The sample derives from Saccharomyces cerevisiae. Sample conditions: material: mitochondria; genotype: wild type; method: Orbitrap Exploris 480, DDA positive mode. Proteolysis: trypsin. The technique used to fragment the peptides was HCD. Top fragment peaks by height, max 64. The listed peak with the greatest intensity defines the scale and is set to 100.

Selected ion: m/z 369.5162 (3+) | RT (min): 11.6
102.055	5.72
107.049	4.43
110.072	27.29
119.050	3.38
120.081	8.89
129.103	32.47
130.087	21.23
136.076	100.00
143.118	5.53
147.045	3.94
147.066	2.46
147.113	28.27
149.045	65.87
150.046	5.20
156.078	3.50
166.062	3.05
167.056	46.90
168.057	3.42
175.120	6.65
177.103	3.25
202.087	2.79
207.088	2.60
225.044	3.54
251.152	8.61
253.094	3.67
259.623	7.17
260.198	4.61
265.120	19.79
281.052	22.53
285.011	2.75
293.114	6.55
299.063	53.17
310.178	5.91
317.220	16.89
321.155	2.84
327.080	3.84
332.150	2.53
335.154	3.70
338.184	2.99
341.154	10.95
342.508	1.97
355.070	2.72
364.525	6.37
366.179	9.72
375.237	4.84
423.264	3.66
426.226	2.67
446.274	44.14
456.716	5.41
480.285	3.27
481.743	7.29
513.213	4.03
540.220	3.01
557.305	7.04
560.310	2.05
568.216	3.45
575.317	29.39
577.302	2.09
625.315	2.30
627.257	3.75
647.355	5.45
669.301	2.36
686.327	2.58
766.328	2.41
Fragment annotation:
147.113: y1
260.198: y2
317.220: y3
480.285: y4
251.152: b2
366.179: b3
513.213: b4
627.257: b5
129.103: y1-H2O
130.087: y1-NH3
577.302: y5-NH3
338.184: a3
110.072: imm. H
136.076: imm. Y
Possible identities: {"IHDM(+15.99)NYGLK": 0.99}
Modified residues: oxidation on M4 | Chemical formula: C48H75N13O15S | Share of listed intensity explained: 36% | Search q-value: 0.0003 | Source protein: ATP-dependent RNA helicase MSS116, mitochondrial (MSS116, P15424) | Protein's organism: Saccharomyces cerevisiae | Neutral mass: 1105.527 Da